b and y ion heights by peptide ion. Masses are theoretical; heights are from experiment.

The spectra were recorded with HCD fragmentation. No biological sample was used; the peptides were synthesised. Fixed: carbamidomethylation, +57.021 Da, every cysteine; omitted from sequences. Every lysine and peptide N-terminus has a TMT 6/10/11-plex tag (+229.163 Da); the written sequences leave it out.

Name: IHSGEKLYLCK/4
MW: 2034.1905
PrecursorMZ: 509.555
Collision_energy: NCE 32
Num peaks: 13
370.894 86 b6+++
376.276 29 y1
377.208 14 b5++
408.589 100 b7+++
462.943 43 b8+++
463.273 29 y5++
480.313 14 b2
536.306 100 y2
555.837 14 b6++
612.379 43 b7++
649.390 57 y3
693.911 29 b8++
812.454 29 y4

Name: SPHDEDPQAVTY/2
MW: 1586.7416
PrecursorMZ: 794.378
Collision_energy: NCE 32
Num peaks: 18
182.081 4 y1
283.129 10 y2
317.202 5 b1
455.709 62 b6++
504.235 19 b7++
551.314 7 b3
568.265 100 b8++
603.783 67 b9++
653.317 5 b10++
666.341 13 b4
678.346 2 y6
703.841 2 b11++
795.383 13 b5
910.410 63 b6
1007.463 2 b7
1135.522 5 b8
1206.559 6 b9
1305.627 3 b10

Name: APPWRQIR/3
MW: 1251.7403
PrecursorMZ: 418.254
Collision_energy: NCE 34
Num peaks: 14
175.119 34 y1
286.685 2 y4++
288.203 7 y2
301.207 100 b1
379.725 1 y5++
398.260 27 b2
416.262 24 y3
419.250 22 b5++
428.251 5 y6++
476.777 45 y7++
483.280 21 b6++
495.313 2 b3
539.822 12 b7++
681.392 3 b4

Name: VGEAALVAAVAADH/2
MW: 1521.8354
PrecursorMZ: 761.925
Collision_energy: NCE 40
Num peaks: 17
156.077 100 y1
271.104 38 y2
329.239 11 b1
342.141 14 y3
386.260 4 b2
413.178 15 y4
512.246 3 y5
515.303 21 b3
583.283 2 y6
586.340 27 b4
654.321 2 y7
657.377 79 b5
770.461 87 b6
869.529 29 b7
940.567 27 b8
1011.604 16 b9
1110.672 3 b10

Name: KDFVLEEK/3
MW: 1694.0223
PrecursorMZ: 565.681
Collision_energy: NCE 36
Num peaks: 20
294.218 4 b1++
351.731 100 b2++
376.276 15 y1
425.265 31 b3++
474.800 27 b4++
505.318 15 y2
531.342 14 b5++
587.428 1 b1
595.863 10 b6++
634.361 17 y3
660.384 5 b7++
702.455 4 b2
747.445 18 y4
846.513 5 y5
849.523 2 b3
948.592 3 b4
993.582 9 y6
1061.676 2 b5
1108.609 2 y7
1190.719 2 b6

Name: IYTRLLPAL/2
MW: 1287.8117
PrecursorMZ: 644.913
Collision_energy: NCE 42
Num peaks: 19
132.102 8 y1
203.139 20 y2
300.192 89 y3
343.254 73 b1
382.237 100 b4++
413.276 11 y4
438.779 20 b5++
495.321 23 b6++
506.318 54 b2
543.847 11 b7++
579.366 9 b8++
607.365 28 b3
682.461 7 y6
763.466 8 b4
783.509 8 y7
876.550 4 b5
946.572 38 y8
989.635 4 b6
1086.687 4 b7

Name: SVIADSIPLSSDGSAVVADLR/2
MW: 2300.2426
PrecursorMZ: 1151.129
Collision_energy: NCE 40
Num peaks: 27
175.119 22 y1
288.203 100 y2
317.202 39 b1
403.230 3 y3
416.271 46 b2
474.267 2 y4
529.355 30 b3
573.336 2 y5
600.392 13 b4
672.404 2 y6
715.419 57 b5
743.441 2 y7
802.451 42 b6
830.473 1 y8
887.495 43 y9
915.535 14 b7
1002.521 2 y10
1012.588 1 b8
1089.553 3 y11
1176.585 5 y12
1289.670 2 y13
1386.722 23 y14
1499.806 2 y15
1586.838 8 y16
1701.865 2 y17
1772.902 2 y18
1885.987 1 y19

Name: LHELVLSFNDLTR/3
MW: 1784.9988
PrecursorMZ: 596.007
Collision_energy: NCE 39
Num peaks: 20
175.119 11 y1
240.660 24 b2++
276.167 4 y2
305.182 100 b3++
343.254 15 b1
361.724 70 b4++
389.251 21 y3
411.258 11 b5++
480.313 38 b2
504.278 7 y4
609.356 64 b3
618.321 15 y5
722.440 28 b4
765.389 18 y6
821.508 12 b5
852.421 48 y7
934.592 1 b6
965.505 33 y8
1064.573 11 y9
1177.658 2 y10

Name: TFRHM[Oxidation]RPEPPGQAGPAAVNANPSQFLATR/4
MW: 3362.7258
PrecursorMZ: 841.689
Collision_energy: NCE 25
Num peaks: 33
276.167 3 y2
347.204 5 y3
460.253 35 y8++
517.275 11 y9++
603.312 3 b14+++
607.356 5 y5
609.815 3 y11++
650.843 5 b8++
659.349 24 y12++
683.021 49 b17+++
716.044 54 b18+++
735.415 5 y6
754.058 54 b19+++
777.737 70 b20+++
778.913 3 y15++
815.752 86 b21+++
816.091 100 y24+++
822.447 11 y7
904.465 11 b14++
919.500 81 y8
968.822 5 b25+++
988.510 8 b16++
1006.517 5 b26+++
1024.028 19 b17++
1033.542 32 y9
1073.562 22 b18++
1104.580 14 y10
1130.584 14 b19++
1166.103 14 b20++
1218.623 24 y11
1223.124 27 b21++
1223.633 27 y24++
1317.691 8 y12

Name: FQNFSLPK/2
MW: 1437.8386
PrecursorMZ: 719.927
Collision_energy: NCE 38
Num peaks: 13
376.276 9 y1
377.239 24 b1
473.328 100 y2
505.297 16 b2
586.413 8 y3
619.340 15 b3
673.445 12 y4
766.409 12 b4
820.513 6 y5
853.441 26 b5
934.556 4 y6
966.525 19 b6
1062.615 4 y7